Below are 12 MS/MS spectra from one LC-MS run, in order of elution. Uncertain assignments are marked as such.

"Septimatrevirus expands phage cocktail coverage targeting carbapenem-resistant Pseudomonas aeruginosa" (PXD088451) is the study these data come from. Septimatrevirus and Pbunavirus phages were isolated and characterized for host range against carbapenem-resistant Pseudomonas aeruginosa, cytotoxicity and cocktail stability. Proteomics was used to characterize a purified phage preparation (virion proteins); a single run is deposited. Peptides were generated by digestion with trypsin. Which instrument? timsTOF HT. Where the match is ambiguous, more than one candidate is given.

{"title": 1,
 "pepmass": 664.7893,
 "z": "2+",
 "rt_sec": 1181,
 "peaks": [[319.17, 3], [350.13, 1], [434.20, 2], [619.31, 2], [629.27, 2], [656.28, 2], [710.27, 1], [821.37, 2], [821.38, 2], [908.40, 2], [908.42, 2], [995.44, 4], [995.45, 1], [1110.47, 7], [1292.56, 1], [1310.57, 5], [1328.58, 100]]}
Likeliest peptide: AFDSSSDGKN[Deamidated]GSR
Estimated probability: 98%
Formula: C52H81N17O24; Bond coverage: 8 of 12; Precursor neutral mass: 1327.564 Da; Stretches of unproven order: S6-D7, G8-K9, G11-R13
Interpreted peaks: 319.17 (y3); 434.20 (y4); 619.31 (y6); 821.37 (y8); 908.40 (y9); 995.44 (y10); 1110.47 (y11); 629.27 (y12++); 710.27 (b7); 656.28 (prec-NH3++); 1328.58 (prec)

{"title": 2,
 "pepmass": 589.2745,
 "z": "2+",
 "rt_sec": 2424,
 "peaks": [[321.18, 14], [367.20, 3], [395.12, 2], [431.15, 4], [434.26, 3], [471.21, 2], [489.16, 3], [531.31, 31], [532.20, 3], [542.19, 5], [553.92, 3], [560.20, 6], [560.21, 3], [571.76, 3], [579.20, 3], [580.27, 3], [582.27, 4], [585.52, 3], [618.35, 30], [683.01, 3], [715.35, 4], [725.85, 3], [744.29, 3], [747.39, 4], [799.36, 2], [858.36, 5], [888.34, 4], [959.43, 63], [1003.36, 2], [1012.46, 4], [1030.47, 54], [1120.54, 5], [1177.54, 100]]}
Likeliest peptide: FAD[Dehydrated]DESPISSK
Estimated probability: 45%
Other candidates: FADD[Dehydrated]ESPISSK (prob. 45%)
Source protein: Uncharacterized protein (A0A6M4B9V7); Protein positions: 28-38; Precursor neutral mass: 1176.534 Da
Interpreted peaks, assuming the first: 321.18 (y3); 434.26 (y4); 531.31 (y5); 618.35 (y6); 747.39 (y7); 959.43 (y9); 1030.47 (y10); 431.15 (b4); 560.20 (b5); 744.29 (b7); 471.21 (y9-H2O++); 1012.46 (y10-H2O); 542.19 (b5-H2O); 532.20 (a5); 580.27 (prec-H2O++); 1177.54 (prec)

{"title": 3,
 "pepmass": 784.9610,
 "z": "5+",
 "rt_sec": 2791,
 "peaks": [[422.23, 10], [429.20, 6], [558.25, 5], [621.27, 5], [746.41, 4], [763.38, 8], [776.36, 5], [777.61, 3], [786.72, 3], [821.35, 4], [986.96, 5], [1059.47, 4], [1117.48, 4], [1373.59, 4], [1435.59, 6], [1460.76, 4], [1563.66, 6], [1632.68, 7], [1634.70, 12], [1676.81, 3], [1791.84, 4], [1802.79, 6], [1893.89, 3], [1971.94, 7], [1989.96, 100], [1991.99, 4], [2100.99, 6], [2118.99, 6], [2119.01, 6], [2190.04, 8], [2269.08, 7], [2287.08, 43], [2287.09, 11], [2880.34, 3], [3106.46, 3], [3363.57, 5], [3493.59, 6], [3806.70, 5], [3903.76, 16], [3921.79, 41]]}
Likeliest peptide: LGEEEQEPEHQEGAAPAEPTDSEHLTEHPTLEGAQK
Estimated probability: 90%
Formula: C164H250N46O66; Bond coverage: 15 of 35; Source protein: Virion protein (A0A6M4B745); Protein positions: 235-270; Precursor neutral mass: 3919.769 Da; Stretches of unproven order: L1-E4, Q6-E7, P8-E9, H10-E12, G13-A14, P19-T20, S22-E23, H24-H28, T30-K36
Interpreted peaks: 746.41 (y7); 422.23 (y8++); 1460.76 (y13); 1676.81 (y15); 1791.84 (y16); 1989.96 (y18); 2118.99 (y19); 2190.04 (y20); 2287.08 (y21); 786.72 (y22+++); 2880.34 (y27); 3106.46 (y29); 3363.57 (y31); 429.20 (b4); 558.25 (b5); 1435.59 (b12); 1563.66 (b14); 1634.70 (b15); 1802.79 (b17); 1971.94 (y18-H2O); 986.96 (y18-NH3++); 2100.99 (y19-H2O); 2269.08 (y21-H2O); 621.27 (internal PEHQE)

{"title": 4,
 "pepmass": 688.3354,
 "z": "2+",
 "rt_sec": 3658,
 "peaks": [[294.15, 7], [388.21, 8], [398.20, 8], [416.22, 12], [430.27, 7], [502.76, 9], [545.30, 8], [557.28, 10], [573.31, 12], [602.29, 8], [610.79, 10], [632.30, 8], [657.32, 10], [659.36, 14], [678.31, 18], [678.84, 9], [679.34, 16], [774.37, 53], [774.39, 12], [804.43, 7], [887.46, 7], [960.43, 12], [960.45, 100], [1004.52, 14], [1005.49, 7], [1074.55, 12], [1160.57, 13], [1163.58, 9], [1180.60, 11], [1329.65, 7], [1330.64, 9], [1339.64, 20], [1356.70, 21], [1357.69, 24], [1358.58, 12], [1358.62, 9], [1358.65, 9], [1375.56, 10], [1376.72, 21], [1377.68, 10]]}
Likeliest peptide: GASSLWN[Deamidated]NDALAR
Estimated probability: 95%
Other candidates: GASSLWNN[Deamidated]DALAR (prob. 5%)
Formula: C58H90N18O21; Bond coverage: 6 of 12; Precursor neutral mass: 1374.656 Da; Stretches of unproven order: G1-S3, S4-L5, A10-R13
Interpreted peaks, assuming the first: 430.27 (y4); 545.30 (y5); 659.36 (y6); 774.37 (y7); 960.45 (y8); 1160.57 (y10); 416.22 (b5); 602.29 (b6); 398.20 (b5-H2O); 679.34 (prec-H2O++)

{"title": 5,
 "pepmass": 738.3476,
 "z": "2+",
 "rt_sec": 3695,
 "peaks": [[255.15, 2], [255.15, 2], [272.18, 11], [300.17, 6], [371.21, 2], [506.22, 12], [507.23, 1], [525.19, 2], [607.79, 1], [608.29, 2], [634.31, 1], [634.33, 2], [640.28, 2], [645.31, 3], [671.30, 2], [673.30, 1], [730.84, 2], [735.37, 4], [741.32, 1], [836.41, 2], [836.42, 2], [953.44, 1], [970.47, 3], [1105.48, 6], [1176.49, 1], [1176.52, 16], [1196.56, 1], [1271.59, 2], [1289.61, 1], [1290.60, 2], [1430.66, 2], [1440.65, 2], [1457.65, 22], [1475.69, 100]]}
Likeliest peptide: WLAN[Ammonia-loss]GDTTKPFGGE
Estimated probability: 70%
Precursor neutral mass: 1474.681 Da
Interpreted peaks: 506.22 (y5); 634.33 (y6); 735.37 (y7); 836.42 (y8); 1105.48 (y11); 1176.52 (y12); 1289.61 (y13); 645.31 (y13++); 300.17 (b2); 371.21 (b3); 640.28 (b6); 741.32 (b7); 970.47 (b9); 607.79 (b11++); 1271.59 (b12); 507.23 (b5-H2O); 953.44 (b9-NH3); 1196.56 (b11-H2O); 272.18 (a2); 1475.69 (prec); 608.29 (b11++ 13C); 1290.60 (y13 13C)

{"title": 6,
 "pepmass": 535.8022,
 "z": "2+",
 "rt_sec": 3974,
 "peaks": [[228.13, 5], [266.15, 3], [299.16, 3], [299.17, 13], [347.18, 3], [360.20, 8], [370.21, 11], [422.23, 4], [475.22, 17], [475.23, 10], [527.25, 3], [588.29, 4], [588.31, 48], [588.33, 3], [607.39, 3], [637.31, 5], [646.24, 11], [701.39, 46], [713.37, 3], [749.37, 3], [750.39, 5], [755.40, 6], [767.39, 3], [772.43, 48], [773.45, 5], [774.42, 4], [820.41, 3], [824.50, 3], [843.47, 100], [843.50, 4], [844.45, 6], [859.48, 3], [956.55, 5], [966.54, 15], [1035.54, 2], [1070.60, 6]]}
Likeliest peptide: NLAALLDANR
Estimated probability: 75%
Precursor neutral mass: 1069.590 Da
Interpreted peaks: 360.20 (y3); 475.22 (y4); 588.31 (y5); 701.39 (y6); 772.43 (y7); 843.47 (y8); 422.23 (y8++); 956.55 (y9); 228.13 (b2); 299.17 (b3); 370.21 (b4); 755.40 (y7-NH3); 1070.60 (prec)

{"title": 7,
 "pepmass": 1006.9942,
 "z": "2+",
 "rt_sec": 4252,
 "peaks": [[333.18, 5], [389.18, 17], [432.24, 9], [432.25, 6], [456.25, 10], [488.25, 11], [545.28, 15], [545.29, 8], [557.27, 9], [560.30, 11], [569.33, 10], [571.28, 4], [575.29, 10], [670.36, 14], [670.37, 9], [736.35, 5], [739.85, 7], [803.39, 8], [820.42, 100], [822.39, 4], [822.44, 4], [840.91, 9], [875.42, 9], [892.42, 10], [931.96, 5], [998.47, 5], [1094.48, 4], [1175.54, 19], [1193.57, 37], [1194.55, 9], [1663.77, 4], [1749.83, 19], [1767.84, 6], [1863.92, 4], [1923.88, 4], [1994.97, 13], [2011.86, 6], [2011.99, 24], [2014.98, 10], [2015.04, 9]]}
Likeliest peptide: GVEGIITSNAYYEAPW[Oxidation]AR
Estimated probability: 30%
Other candidates: GVEGIITSNAYYEAP[Oxidation]WAR (prob. 10%)
Precursor neutral mass: 2011.974 Da
Interpreted peaks, assuming the first: 545.28 (y4); 456.25 (b5); 569.33 (b6); 670.37 (b7); 1767.84 (b16); 1749.83 (b16-H2O); 998.47 (prec-NH3++)

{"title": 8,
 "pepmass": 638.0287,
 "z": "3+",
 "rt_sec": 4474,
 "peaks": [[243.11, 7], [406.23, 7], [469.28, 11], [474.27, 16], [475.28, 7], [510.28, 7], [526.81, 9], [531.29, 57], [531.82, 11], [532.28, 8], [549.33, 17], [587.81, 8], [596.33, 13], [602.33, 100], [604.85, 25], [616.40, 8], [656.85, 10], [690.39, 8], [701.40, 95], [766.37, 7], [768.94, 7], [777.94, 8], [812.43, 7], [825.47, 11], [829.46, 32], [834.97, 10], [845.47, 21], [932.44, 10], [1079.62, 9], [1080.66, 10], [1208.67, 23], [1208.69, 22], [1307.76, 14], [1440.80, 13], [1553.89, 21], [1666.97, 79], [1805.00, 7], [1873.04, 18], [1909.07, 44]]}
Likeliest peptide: NQLLKPLSWQVAGGLER selected as M+3
Estimated probability: 99%
Formula: C86H141N25O24; Bond coverage: 9 of 16; Precursor neutral mass: 1911.064 Da (M+3 peak); Stretches of unproven order: N1-Q2, P6-W9, G14-R17
Interpreted peaks: 474.27 (y4); 531.29 (y5); 602.33 (y6); 701.40 (y7); 829.46 (y8); 656.85 (y12++); 1440.80 (y13); 1553.89 (y14); 1666.97 (y15); 243.11 (b2); 469.28 (b4); 1208.69 (b10); 604.85 (b10++); 1307.76 (b11); 812.43 (y8-NH3); 406.23 (y8-H2O++); 768.94 (y14-NH3++); 825.47 (y15-NH3++); 531.82 (b9-H2O++); 596.33 (b10-NH3++); 1909.07 (prec)

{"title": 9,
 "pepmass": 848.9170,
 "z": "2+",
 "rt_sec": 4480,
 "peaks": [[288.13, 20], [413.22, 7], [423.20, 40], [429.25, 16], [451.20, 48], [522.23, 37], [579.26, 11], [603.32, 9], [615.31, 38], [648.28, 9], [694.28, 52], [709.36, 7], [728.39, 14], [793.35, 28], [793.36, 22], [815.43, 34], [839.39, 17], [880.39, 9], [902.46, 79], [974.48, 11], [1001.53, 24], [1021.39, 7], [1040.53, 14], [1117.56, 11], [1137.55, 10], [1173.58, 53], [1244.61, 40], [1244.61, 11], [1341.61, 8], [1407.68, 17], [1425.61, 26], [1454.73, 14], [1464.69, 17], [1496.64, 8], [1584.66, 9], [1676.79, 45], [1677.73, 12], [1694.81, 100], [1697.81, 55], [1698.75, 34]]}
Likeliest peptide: [Carbamidomethyl]-NAIGFYGWQSGLGNR
Estimated probability: 35%
Precursor neutral mass: 1695.819 Da
Interpreted peaks: 603.32 (y6); 974.48 (y9); 1137.55 (y10); 1341.61 (y12); 1454.73 (y13); 413.22 (b4)

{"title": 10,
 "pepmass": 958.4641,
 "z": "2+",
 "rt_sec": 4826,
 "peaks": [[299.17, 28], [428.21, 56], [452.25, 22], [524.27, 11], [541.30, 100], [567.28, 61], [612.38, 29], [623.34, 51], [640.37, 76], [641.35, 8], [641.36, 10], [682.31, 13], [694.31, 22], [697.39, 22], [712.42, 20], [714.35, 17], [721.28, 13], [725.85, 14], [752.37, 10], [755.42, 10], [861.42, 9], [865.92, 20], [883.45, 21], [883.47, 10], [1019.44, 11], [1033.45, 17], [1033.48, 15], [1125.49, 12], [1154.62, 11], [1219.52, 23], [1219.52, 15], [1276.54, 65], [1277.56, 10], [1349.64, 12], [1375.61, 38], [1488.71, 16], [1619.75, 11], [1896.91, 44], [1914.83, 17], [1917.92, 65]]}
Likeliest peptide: ANIEIVGGEGDFFN[Deamidated]SFAK
Estimated probability: 98%
Formula: C87H126N20O29; Bond coverage: 11 of 17; Precursor neutral mass: 1914.914 Da; Stretches of unproven order: A1-N2, G8-E9, G10-D11, S15-K18
Interpreted peaks: 452.25 (y4); 567.28 (y5); 714.35 (y6); 861.42 (y7); 1033.45 (y9); 1219.52 (y11); 1276.54 (y12); 1375.61 (y13); 1488.71 (y14); 865.92 (y16++); 299.17 (b3); 428.21 (b4); 541.30 (b5); 640.37 (b6); 697.39 (b7); 883.45 (b9); 1349.64 (b13); 524.27 (b5-NH3); 623.34 (b6-NH3)

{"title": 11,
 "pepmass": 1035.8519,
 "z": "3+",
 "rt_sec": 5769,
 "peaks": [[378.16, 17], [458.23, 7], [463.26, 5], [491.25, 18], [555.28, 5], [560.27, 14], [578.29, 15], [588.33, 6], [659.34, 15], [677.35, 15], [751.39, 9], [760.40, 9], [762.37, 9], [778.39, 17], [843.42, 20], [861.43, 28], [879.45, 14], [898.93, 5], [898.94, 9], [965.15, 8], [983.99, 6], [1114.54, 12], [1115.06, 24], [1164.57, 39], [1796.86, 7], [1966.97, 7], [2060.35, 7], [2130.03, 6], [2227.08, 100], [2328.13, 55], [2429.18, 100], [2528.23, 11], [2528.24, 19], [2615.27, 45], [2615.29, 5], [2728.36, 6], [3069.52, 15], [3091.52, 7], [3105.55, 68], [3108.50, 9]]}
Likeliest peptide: VDYLSVTTPYGISVSDWIEQTYPK[Carbamidomethyl]MR
Estimated probability: 65%
Other candidates: VDYLSVTTPYGISVSDWIEQTYPKM[Carbamidomethyl]R (prob. 10%)
Precursor neutral mass: 3104.534 Da
Interpreted peaks, assuming the first: 588.33 (y4); 751.39 (y5); 555.28 (y8++); 762.37 (y11++); 1796.86 (y14); 898.93 (y14++); 1966.97 (y16); 983.99 (y16++); 2130.03 (y17); 2227.08 (y18); 2328.13 (y19); 1164.57 (y19++); 2429.18 (y20); 2528.24 (y21); 2615.29 (y22); 2728.36 (y23); 378.16 (b3); 491.25 (b4); 578.29 (b5); 677.35 (b6); 778.39 (b7); 879.45 (b8); 2615.27 (b23); 560.27 (b5-H2O); 659.34 (b6-H2O); 760.40 (b7-H2O); 861.43 (b8-H2O); 463.26 (a4)

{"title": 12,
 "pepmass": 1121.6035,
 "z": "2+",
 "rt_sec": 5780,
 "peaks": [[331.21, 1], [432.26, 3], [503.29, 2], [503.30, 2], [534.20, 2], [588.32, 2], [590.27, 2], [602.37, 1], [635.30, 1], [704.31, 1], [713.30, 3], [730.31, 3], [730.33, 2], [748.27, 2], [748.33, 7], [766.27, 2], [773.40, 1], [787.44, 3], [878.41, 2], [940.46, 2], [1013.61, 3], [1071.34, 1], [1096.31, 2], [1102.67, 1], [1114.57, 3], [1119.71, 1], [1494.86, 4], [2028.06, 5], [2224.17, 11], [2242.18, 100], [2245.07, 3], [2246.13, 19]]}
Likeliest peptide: ITC[Carbamidomethyl]TNGTPIDGVLINAVASVGR[Methyl]
Estimated probability: 35%
Precursor neutral mass: 2241.192 Da
Interpreted peaks: 432.26 (y4); 503.30 (y5); 602.37 (y6); 787.44 (y8); 1013.61 (y10); 1494.86 (y15); 2028.06 (y20); 590.27 (b5); 748.33 (b7); 730.33 (b7-H2O); 940.46 (b9-H2O); 2242.18 (prec)